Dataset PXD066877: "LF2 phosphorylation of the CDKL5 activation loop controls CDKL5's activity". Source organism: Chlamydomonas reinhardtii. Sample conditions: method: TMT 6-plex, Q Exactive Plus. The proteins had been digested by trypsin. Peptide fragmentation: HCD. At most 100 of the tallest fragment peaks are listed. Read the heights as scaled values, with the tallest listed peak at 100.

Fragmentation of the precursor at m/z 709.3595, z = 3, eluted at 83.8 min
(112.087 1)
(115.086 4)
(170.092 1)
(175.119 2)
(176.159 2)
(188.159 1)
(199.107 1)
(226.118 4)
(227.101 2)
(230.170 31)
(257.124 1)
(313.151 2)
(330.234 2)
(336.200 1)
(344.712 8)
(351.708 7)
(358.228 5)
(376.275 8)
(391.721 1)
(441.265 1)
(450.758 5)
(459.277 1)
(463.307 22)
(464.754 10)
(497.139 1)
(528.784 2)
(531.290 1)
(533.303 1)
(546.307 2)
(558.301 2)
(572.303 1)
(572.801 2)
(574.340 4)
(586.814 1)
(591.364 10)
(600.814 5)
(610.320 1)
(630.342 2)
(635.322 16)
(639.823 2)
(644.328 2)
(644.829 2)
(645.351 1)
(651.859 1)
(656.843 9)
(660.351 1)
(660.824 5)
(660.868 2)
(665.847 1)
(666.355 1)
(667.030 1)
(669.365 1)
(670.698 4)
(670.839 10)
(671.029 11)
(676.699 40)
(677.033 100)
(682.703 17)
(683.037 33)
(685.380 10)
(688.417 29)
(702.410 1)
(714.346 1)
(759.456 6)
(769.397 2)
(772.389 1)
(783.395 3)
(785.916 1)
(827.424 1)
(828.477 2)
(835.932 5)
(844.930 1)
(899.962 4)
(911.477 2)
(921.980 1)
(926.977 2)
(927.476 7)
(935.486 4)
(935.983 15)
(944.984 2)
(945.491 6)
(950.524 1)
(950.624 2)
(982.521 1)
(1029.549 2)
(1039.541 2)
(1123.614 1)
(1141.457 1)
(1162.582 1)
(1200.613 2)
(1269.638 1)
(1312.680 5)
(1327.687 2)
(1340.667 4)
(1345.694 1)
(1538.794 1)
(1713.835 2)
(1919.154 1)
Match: (+229.16)-QTSRPEAGSGS(+79.97)APQSK(+229.16)
Confidence: 0.99
Elemental formula: C79[13C]8H147N24[15N]2O33P; Theoretical neutral mass: 2125.0571 Da; Precursor error: -0.2 ppm; Intensity explained: 48%; Bond coverage: 13 of 15; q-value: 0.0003; Taxon: Chlamydomonas reinhardtii; Neutral mass: 2125.057 Da; Order taken from the database: P5-E6, A7-G8
Marked peaks: 376.275 y1 | 463.307 y2 | 591.364 y3 | 688.417 y4 | 344.712 y4²⁺ | 759.456 y5 | 358.228 b1 | 459.277 b2 | 546.307 b3 | 702.410 b4 | 351.708 b4²⁺ | 464.754 b6²⁺ | 528.784 b8²⁺ | 572.303 b9²⁺ | 1200.613 b10 | 600.814 b10²⁺ | 574.340 y3-NH3 | 336.200 y4-NH3²⁺ | 828.477 y6-H3PO4 | 1029.549 y9-H3PO4 | 835.932 y15-H3PO4²⁺ | 441.265 b2-H2O | 685.380 b4-NH3 | 391.721 b5-NH3²⁺ | 911.477 b6-NH3 | 982.521 b7-NH3 | 1039.541 b8-NH3 | 1269.638 b11-H3PO4 | 635.322 b11-H3PO4²⁺ | 1340.667 b12-H3PO4 | 670.839 b12-H3PO4²⁺ | 783.395 b14-H3PO4²⁺ | 330.234 a1 | 676.699 precursor-H3PO4³⁺ | 199.107 int(PE-CO) | 226.118 int(PQ) | 227.101 int(PE) | 313.151 int(PQS) | 112.087 imm. R-NH3 | 230.170 whole tag